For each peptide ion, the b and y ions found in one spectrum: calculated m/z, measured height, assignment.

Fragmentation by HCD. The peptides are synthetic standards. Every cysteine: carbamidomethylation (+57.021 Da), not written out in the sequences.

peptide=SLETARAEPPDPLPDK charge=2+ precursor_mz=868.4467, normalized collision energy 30
147.113 : 6 y1
201.123 : 1 b2
262.140 : 4 y2
359.193 : 74 y3
472.277 : 3 y4
569.329 : 67 y5
584.286 : 2 b11²⁺
632.812 : 5 b12²⁺
658.352 : 2 b6
689.354 : 2 b13²⁺
703.867 : 3 y13²⁺
729.389 : 1 b7
768.389 : 2 y14²⁺
781.409 : 1 y7
858.432 : 31 b8
878.462 : 18 y8
955.484 : 2 b9
1078.542 : 1 y10
1167.564 : 100 b11
1264.617 : 2 b12
1377.701 : 33 b13
1589.781 : 2 b15

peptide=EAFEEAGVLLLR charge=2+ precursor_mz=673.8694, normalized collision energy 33
175.119 : 22 y1
201.087 : 48 b2
288.203 : 17 y2
348.155 : 15 b3
401.287 : 21 y3
477.198 : 11 b4
514.371 : 43 y4
573.830 : 1 y10²⁺
606.241 : 3 b5
613.440 : 15 y5
670.461 : 98 y6
677.278 : 1 b6
734.299 : 1 b7
741.498 : 100 y7
833.368 : 2 b8
870.541 : 88 y8
999.583 : 54 y9
1146.652 : 22 y10

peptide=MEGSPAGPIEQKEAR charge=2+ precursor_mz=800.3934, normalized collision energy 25
246.156 : 8 y2
261.090 : 17 b2
405.144 : 17 b4
598.325 : 100 y11²⁺
641.841 : 8 y12²⁺
670.352 : 42 y13²⁺
970.532 : 17 y8
1027.553 : 17 y9
1195.643 : 50 y11

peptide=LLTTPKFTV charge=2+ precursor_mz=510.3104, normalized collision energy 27
118.086 : 9 y1
219.134 : 10 y2
227.175 : 52 b2
296.179 : 2 y5²⁺
328.223 : 7 b3
366.202 : 4 y3
429.271 : 3 b4
494.297 : 3 y4
591.350 : 73 y5
692.398 : 20 y6
793.445 : 100 y7
801.487 : 7 b7
902.535 : 10 b8
906.529 : 11 y8

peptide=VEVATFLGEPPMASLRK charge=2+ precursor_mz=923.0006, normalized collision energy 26
229.118 : 8 b2
328.187 : 14 b3
399.224 : 8 b4
500.271 : 5 b5
503.330 : 5 y4
574.367 : 5 y5
647.340 : 14 b6
759.411 : 11 y14²⁺
760.424 : 8 b7
802.460 : 5 y7
808.945 : 11 y15²⁺
817.445 : 5 b8
899.513 : 100 y8
946.488 : 11 b9
1028.556 : 14 y9
1085.577 : 65 y10
1198.661 : 30 y11
1345.730 : 16 y12
1446.777 : 14 y13
1517.814 : 3 y14

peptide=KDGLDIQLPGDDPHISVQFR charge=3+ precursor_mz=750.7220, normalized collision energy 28
175.119 : 2 y1
244.129 : 3 b2
414.235 : 2 b4
443.748 : 16 y7²⁺
450.246 : 3 y3
492.275 : 100 y8²⁺
529.262 : 6 b5
549.314 : 2 y4
549.788 : 4 y9²⁺
636.346 : 25 y5
642.346 : 6 b6
684.339 : 29 y12²⁺
740.881 : 7 y13²⁺
749.430 : 27 y6
770.404 : 7 b7
804.910 : 2 y14²⁺
807.910 : 2 b15²⁺
861.452 : 3 y15²⁺
883.488 : 19 b8
886.489 : 5 y7
918.966 : 3 y16²⁺
983.542 : 9 y8
1004.018 : 1 y18²⁺
1061.532 : 2 y19²⁺
1098.569 : 1 y9
1152.589 : 4 b11
1267.616 : 30 b12
1367.670 : 8 y12

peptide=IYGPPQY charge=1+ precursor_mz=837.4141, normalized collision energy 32
277.155 : 4 b2
310.140 : 4 y2
334.176 : 12 b3
407.193 : 47 y3
431.229 : 3 b4
504.245 : 100 y4
528.282 : 2 b5
561.267 : 25 y5
656.340 : 4 b6
724.330 : 3 y6

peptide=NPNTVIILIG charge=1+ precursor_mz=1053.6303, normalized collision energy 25
427.194 : 11 b4
526.262 : 44 b5
639.346 : 56 b6
752.430 : 92 b7
865.514 : 100 b8
978.598 : 83 b9

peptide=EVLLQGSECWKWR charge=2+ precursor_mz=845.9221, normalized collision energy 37
175.119 : 26 y1
229.118 : 100 b2
342.202 : 46 b3
361.198 : 20 y2
455.286 : 4 b4
489.293 : 11 y3
675.373 : 7 y4
835.403 : 17 y5
964.446 : 6 y6
1051.478 : 16 y7
1108.499 : 87 y8
1236.558 : 46 y9
1349.642 : 24 y10
1462.726 : 9 y11

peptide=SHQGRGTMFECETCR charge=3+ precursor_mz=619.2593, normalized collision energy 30
175.119 : 4 y1
225.098 : 50 b2
335.150 : 4 y2
353.157 : 6 b3
362.678 : 6 b7²⁺
363.139 : 3 y5²⁺
428.198 : 9 b8²⁺
436.197 : 9 y3
501.194 : 2 y7²⁺
501.732 : 8 b9²⁺
565.240 : 9 y4
566.254 : 12 b10²⁺
646.269 : 3 b11²⁺
710.790 : 2 b12²⁺
724.349 : 2 b7
725.271 : 21 y5
752.310 : 31 y12²⁺
816.340 : 100 y13²⁺
854.313 : 16 y6
855.389 : 6 b8
1001.382 : 8 y7
1131.500 : 2 b10
1132.422 : 2 y8
1290.491 : 2 y10

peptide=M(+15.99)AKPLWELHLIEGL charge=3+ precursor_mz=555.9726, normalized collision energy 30
132.102 : 52 y1
189.123 : 60 y2
219.080 : 11 b2
318.166 : 3 y3
347.175 : 10 b3
372.199 : 3 b6²⁺
397.742 : 3 y7²⁺
462.263 : 6 y8²⁺
557.312 : 8 b5
561.792 : 100 b9²⁺
618.334 : 77 b10²⁺
674.876 : 29 b11²⁺
739.397 : 29 b12²⁺
743.391 : 4 b6
767.908 : 31 b13²⁺
872.433 : 7 b7
923.520 : 13 y8
985.518 : 27 b8
1122.576 : 4 b9